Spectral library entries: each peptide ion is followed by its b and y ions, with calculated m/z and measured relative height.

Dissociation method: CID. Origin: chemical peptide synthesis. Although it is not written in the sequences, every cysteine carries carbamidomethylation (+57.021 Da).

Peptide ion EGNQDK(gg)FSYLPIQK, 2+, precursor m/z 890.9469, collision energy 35
275.171: 400 = y2
388.255: 200 = y3
467.207: 200 = b7^2
485.308: 10000 = y4
544.200: 300 = b5
598.392: 2600 = y5
619.351: 100 = y9^2
740.893: 300 = y11^2
753.865: 600 = b12^2
761.456: 1100 = y6
786.338: 600 = b6
797.915: 600 = y12^2
817.894: 300 = b13^2
826.426: 700 = y13^2
848.488: 2900 = y7
933.406: 700 = b7
995.556: 2300 = y8
1020.438: 300 = b8
1183.501: 900 = b9
1237.694: 1000 = y9
1296.585: 3401 = b10
1352.721: 600 = y10
1506.722: 300 = b12
1634.781: 200 = b13

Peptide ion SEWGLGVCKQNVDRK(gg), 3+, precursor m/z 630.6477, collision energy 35
217.082: 800 = b2
261.156: 200 = y1
316.180: 100 = y4^2
403.161: 700 = b3
417.257: 800 = y2
437.230: 100 = y6^2
460.183: 900 = b4
501.278: 500 = y7^2
509.245: 100 = b9^2
532.284: 2200 = y3
573.267: 2200 = b5
581.293: 2700 = y8^2
659.338: 10000 = y10^2
679.830: 800 = b12^2
715.880: 1500 = y11^2
729.357: 500 = b7
737.343: 200 = b13^2
744.391: 4299 = y12^2
745.395: 6001 = y5
815.394: 500 = b14^2
837.431: 5801 = y13^2
873.454: 400 = y6
889.387: 300 = b8
901.952: 200 = y14^2
1001.549: 100 = y7
1017.482: 200 = b9

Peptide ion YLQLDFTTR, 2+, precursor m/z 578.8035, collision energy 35
276.167: 800 = y2
277.155: 3201 = b2
377.214: 1801 = y3
405.213: 3701 = b3
497.272: 400 = y8^2
518.297: 2000 = b4
524.283: 2700 = y4
633.324: 1500 = b5
639.310: 5698 = y5
752.394: 8301 = y6
780.393: 600 = b6
880.452: 10000 = y7
881.440: 4099 = b7
982.488: 200 = b8
993.536: 200 = y8

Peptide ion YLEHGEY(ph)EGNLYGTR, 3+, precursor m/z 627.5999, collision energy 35
248.629: 300 = y4^2
276.167: 300 = y2
277.155: 300 = b2
300.642: 100 = b5^2
305.171: 400 = y5^2
333.188: 4099 = y3
362.193: 100 = y6^2
390.704: 200 = y7^2
455.225: 100 = y8^2
486.679: 500 = b7^2
496.251: 8999 = y4
543.256: 400 = b4
551.200: 1400 = b8^2
576.740: 300 = y9^2
579.711: 1400 = b9^2
600.278: 900 = b5
609.336: 2800 = y5
636.732: 2300 = b10^2
669.772: 200 = y11^2
693.274: 10000 = b11^2
723.378: 500 = y6
729.320: 500 = b6
738.301: 300 = y12^2
774.806: 1200 = b12^2
780.400: 600 = y7
803.317: 700 = b13^2
853.840: 100 = b14^2
859.365: 200 = y14^2
909.442: 100 = y8
972.350: 400 = b7
1101.392: 500 = b8
1158.414: 300 = b9
1272.457: 600 = b10

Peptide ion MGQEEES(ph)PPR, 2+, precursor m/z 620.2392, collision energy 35
175.119: 100 = y1
189.069: 100 = b2
272.172: 500 = y2
317.128: 1600 = b3
333.136: 300 = y5^2
369.224: 10000 = y3
397.658: 100 = y6^2
446.170: 2300 = b4
462.179: 400 = y7^2
526.208: 3301 = y8^2
536.223: 4800 = y4
554.719: 2300 = y9^2
575.213: 2200 = b5
665.265: 3201 = y5
704.256: 1500 = b6
794.308: 3301 = y6
871.254: 600 = b7
923.351: 3201 = y7
968.307: 100 = b8
1065.359: 200 = b9
1108.431: 900 = y9

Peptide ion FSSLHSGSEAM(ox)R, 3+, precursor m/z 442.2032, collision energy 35
161.581: 800 = y2^2
235.108: 2200 = b2
286.645: 300 = b5^2
322.140: 300 = b3
330.161: 100 = b6^2
358.672: 400 = b7^2
377.163: 400 = y7^2
393.191: 800 = y3
402.188: 100 = b8^2
445.693: 200 = y8^2
466.709: 400 = b9^2
502.235: 300 = y9^2
522.234: 400 = y4
545.751: 10000 = y10^2
572.283: 400 = b5
589.267: 5498 = y11^2
609.266: 200 = y5
666.288: 200 = y6
753.320: 500 = y7

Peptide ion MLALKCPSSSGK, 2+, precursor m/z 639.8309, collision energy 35
245.132: 1912 = b2
291.166: 441 = y3
316.169: 5439 = b3
359.193: 147 = b6^2
378.198: 1177 = y4
425.708: 1471 = y8^2
429.253: 1765 = b4
451.235: 441 = b8^2
465.230: 2059 = y5
482.250: 2354 = y9^2
494.751: 883 = b9^2
517.769: 5586 = y10^2
538.267: 1177 = b10^2
557.348: 2354 = b5
562.283: 4854 = y6
566.778: 1471 = b11^2
574.311: 3088 = y11^2
717.379: 1617 = b6
722.314: 10000 = y7
814.431: 294 = b7
850.409: 7793 = y8
901.463: 441 = b8
963.493: 3381 = y9
988.495: 294 = b9
1034.530: 4119 = y10
1075.527: 588 = b10
1132.549: 1177 = b11
1147.614: 294 = y11

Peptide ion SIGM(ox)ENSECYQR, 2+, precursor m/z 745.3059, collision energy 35
258.145: 200 = b3
303.178: 700 = y2
405.180: 400 = b4
466.241: 1700 = y3
534.223: 500 = b5
543.219: 100 = y8^2
616.737: 900 = y9^2
626.271: 3301 = y4
645.248: 10000 = y10^2
648.266: 500 = b6
701.790: 600 = y11^2
735.298: 500 = b7
755.314: 1700 = y5
842.346: 2700 = y6
864.340: 500 = b8
956.389: 2700 = y7
1024.371: 500 = b9
1085.432: 2600 = y8
1187.434: 400 = b10
1232.467: 200 = y9
1289.489: 1500 = y10
1315.493: 700 = b11

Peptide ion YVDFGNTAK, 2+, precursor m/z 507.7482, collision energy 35
263.139: 2500 = b2
378.166: 900 = b3
490.262: 1100 = y5
525.234: 200 = b4
637.330: 1300 = y6
752.357: 10000 = y7
851.426: 300 = y8

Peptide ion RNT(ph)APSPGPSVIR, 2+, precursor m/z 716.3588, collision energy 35
271.151: 800 = b2
354.147: 6401 = b6^2
387.271: 100 = y3
406.735: 200 = y8^2
452.165: 800 = b3
455.261: 300 = y9^2
474.303: 100 = y4
479.711: 100 = b9^2
490.780: 200 = y10^2
523.202: 400 = b4
571.356: 200 = y5
572.761: 300 = b11^2
620.255: 400 = b5
628.378: 200 = y6
638.308: 500 = y12^2
707.287: 3401 = b6
725.430: 1400 = y7
804.340: 100 = b7
812.462: 300 = y8
861.361: 300 = b8
909.515: 6802 = y9
980.552: 10000 = y10
1045.446: 200 = b10
1161.566: 500 = y11
1257.599: 500 = b12